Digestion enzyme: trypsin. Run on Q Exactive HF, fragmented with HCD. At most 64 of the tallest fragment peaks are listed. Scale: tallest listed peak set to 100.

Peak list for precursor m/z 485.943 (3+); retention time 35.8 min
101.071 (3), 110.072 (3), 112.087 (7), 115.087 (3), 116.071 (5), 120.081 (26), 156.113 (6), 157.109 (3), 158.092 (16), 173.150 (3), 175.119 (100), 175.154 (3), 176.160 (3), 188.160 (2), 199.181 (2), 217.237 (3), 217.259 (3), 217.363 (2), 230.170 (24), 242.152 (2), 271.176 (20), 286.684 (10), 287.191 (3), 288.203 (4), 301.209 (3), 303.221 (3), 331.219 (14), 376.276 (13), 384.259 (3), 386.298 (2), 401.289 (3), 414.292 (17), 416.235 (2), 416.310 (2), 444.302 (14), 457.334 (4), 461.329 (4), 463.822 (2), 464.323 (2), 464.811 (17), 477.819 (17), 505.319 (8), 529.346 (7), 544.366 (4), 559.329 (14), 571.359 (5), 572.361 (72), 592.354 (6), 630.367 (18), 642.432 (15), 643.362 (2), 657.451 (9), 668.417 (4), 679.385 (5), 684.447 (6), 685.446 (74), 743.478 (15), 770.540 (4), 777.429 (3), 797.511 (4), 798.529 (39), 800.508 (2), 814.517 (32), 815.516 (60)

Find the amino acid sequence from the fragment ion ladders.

Taking the precursor at m/z 485.943 with its charge of 3+, we get a neutral mass of 1454.807 Da.

y ions: C-terminus first, starting mass water plus a proton (19.018):
y1 376.276: +357.258 = K(+229.16)
y2 505.319: +129.043 = E
y3 592.354: +87.035 = S
y4 679.385: +87.031 = S
What is left from the last y ion to MH+: 776.43 = an unassigned stretch

b fragments, read from the N-terminus, starting with one proton (1.007):
b1 331.219: +330.212 = T with the terminal +229.16
b2 444.302: +113.083 = L/I
b3 559.329: +115.027 = D
b4 630.367: +71.038 = A
b5 777.429: +147.062 = F

With a calculated mass of 1454.802 Da, (+229.16)-TLDAFSSEK(+229.16) is the matched peptide. These steps cannot tell L from I.

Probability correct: 99%
Explained peaks: Imm-F (120.081), cleaved tag (230.170), a1 (303.221), b1 (331.219), y1 (376.276), a2 (416.310), b2 (444.302), y2 (505.319), b3 (559.329), y3 (592.354), b4 (630.367), y4 (679.385), b5 (777.429)